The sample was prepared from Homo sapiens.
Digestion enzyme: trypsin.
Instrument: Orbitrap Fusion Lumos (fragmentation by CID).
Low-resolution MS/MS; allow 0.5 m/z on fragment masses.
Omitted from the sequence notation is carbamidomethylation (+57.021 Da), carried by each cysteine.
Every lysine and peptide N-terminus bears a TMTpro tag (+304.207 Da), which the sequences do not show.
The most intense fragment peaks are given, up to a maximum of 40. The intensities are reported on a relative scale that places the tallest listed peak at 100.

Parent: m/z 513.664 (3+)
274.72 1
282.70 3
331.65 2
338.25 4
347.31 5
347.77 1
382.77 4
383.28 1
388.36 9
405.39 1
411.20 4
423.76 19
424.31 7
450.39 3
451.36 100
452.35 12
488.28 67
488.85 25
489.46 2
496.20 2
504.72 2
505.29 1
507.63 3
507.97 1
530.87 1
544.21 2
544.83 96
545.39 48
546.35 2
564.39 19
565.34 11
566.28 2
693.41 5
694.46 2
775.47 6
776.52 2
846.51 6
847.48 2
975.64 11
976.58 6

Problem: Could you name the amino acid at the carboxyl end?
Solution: That is lysine (K).

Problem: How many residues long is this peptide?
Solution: It has 8 residues.

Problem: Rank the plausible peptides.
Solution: FIPLAELK 0.99

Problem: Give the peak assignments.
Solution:
m/z 282.70: y_2++
m/z 347.31: y_3++
m/z 382.77: y_4++
m/z 388.36: b_4++
m/z 423.76: b_5++
m/z 424.31: a_1+
m/z 451.36: y_1+
m/z 488.28: b_6++ or y_6++
m/z 507.63: p-H2O+++
m/z 544.21: y_7++
m/z 564.39: y_2+
m/z 693.41: y_3+
m/z 694.46: y_3+ iso1
m/z 775.47: b_4+
m/z 776.52: b_4+ iso1
m/z 846.51: b_5+
m/z 847.48: b_5+ iso1
m/z 975.64: b_6+
m/z 976.58: b_6+ iso1